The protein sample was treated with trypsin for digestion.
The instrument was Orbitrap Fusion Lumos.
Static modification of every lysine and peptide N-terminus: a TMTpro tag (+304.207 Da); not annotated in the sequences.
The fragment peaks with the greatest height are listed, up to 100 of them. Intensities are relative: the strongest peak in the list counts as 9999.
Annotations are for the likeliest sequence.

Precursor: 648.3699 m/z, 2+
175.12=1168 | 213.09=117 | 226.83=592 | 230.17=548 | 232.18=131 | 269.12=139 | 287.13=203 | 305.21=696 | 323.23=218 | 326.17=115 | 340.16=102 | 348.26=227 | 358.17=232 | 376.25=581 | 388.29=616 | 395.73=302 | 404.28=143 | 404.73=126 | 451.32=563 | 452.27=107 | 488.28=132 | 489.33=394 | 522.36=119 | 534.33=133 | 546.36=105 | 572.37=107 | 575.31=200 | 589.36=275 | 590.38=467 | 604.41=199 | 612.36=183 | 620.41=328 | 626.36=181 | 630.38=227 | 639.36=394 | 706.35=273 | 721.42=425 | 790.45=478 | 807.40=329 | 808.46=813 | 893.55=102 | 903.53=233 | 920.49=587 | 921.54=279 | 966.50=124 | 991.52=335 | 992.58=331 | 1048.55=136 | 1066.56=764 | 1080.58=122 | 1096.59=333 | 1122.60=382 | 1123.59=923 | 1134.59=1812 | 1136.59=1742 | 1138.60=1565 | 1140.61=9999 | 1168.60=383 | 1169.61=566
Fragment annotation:
m/z 175.12: y1
m/z 488.28: y4
m/z 575.31: y5
m/z 706.35: y6
m/z 807.40: y7
m/z 920.49: y8
m/z 376.25: b1
m/z 489.33: b2
m/z 590.38: b3
m/z 721.42: b4
m/z 808.46: b5
m/z 921.54: b6
m/z 992.58: b7
m/z 287.13: y2-NH3
m/z 358.17: y3-NH3
m/z 572.37: b3-H2O
m/z 790.45: b5-H2O
m/z 903.53: b6-H2O
m/z 348.26: a1
m/z 893.55: a6
m/z 639.36: parent-H2O++
m/z 305.21: cleaved tag
Likeliest peptide: ALTMSLAER
Chance of being right: 99%
Formula: C49[13C]7H99N13[15N]2O17S | Intensity explained: 26% | Measured neutral mass: 1294.725 Da | Stretches of unproven order: none